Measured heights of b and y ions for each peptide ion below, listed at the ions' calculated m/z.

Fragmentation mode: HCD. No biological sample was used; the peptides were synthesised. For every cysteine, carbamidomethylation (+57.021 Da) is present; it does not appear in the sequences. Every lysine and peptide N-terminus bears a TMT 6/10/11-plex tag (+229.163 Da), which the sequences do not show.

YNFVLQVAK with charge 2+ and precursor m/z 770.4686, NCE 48
m/z=376.276, I=43 y1
m/z=393.234, I=59 b1
m/z=447.313, I=44 y2
m/z=507.276, I=100 b2
m/z=546.381, I=18 y3
m/z=654.345, I=76 b3
m/z=674.440, I=9 y4
m/z=753.413, I=44 b4
m/z=787.524, I=12 y5
m/z=866.497, I=20 b5
m/z=886.592, I=2 y6
m/z=994.556, I=10 b6

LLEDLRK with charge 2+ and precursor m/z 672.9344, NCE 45
m/z=343.254, I=97 b1
m/z=376.276, I=81 y1
m/z=380.748, I=3 y4(2+)
m/z=456.338, I=31 b2
m/z=532.377, I=5 y2
m/z=585.381, I=24 b3
m/z=645.461, I=100 y3
m/z=700.408, I=96 b4
m/z=760.488, I=10 y4
m/z=813.492, I=15 b5
m/z=889.530, I=6 y5
m/z=969.593, I=8 b6
m/z=1002.615, I=13 y6

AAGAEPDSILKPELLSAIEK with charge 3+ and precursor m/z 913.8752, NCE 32
m/z=301.207, I=10 b1
m/z=372.244, I=8 b2
m/z=376.276, I=14 y1
m/z=429.266, I=4 b3
m/z=500.303, I=8 b4
m/z=505.318, I=10 y2
m/z=614.871, I=1 y9(2+)
m/z=618.402, I=7 y3
m/z=629.346, I=29 b5
m/z=689.440, I=7 y4
m/z=756.445, I=100 b11(2+)
m/z=776.472, I=13 y5
m/z=793.500, I=15 y10(2+)
m/z=804.972, I=1 b12(2+)
m/z=841.425, I=23 b7
m/z=850.042, I=10 y11(2+)
m/z=869.493, I=15 b13(2+)
m/z=889.556, I=10 y6
m/z=906.584, I=2 y12(2+)
m/z=926.035, I=13 b14(2+)
m/z=928.457, I=4 b8
m/z=950.100, I=36 y13(2+)
m/z=982.577, I=14 b15(2+)
m/z=1002.640, I=6 y7
m/z=1026.093, I=6 b16(2+)
m/z=1041.541, I=5 b9
m/z=1056.140, I=25 y15(2+)
m/z=1061.612, I=6 b17(2+)
m/z=1118.154, I=5 b18(2+)
m/z=1120.661, I=5 y16(2+)
m/z=1131.682, I=1 y8
m/z=1154.625, I=6 b10
m/z=1156.180, I=2 y17(2+)
m/z=1182.675, I=8 b19(2+)
m/z=1184.691, I=7 y18(2+)
m/z=1220.209, I=9 y19(2+)
m/z=1228.735, I=47 y9
m/z=1511.883, I=3 b11
m/z=1585.993, I=2 y10

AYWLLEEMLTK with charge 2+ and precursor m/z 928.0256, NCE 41
m/z=301.207, I=97 b1
m/z=376.276, I=46 y1
m/z=464.271, I=100 b2
m/z=477.323, I=40 y2
m/z=590.407, I=23 y3
m/z=650.350, I=76 b3
m/z=721.448, I=14 y4
m/z=763.434, I=55 b4
m/z=850.491, I=13 y5
m/z=876.518, I=25 b5
m/z=979.533, I=12 y6
m/z=1005.561, I=25 b6
m/z=1092.617, I=10 y7
m/z=1134.603, I=28 b7
m/z=1205.701, I=10 y8
m/z=1391.781, I=6 y9

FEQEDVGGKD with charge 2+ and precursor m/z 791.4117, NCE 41
m/z=377.239, I=71 b1
m/z=491.303, I=17 y2
m/z=506.281, I=73 b2
m/z=548.324, I=22 y3
m/z=605.346, I=66 y4
m/z=634.340, I=29 b3
m/z=704.414, I=60 y5
m/z=724.893, I=6 b9(2+)
m/z=763.382, I=21 b4
m/z=819.441, I=19 y6
m/z=878.409, I=100 b5
m/z=948.484, I=10 y7
m/z=977.478, I=13 b6
m/z=1034.499, I=8 b7
m/z=1076.542, I=6 y8
m/z=1091.521, I=6 b8
m/z=1205.585, I=7 y9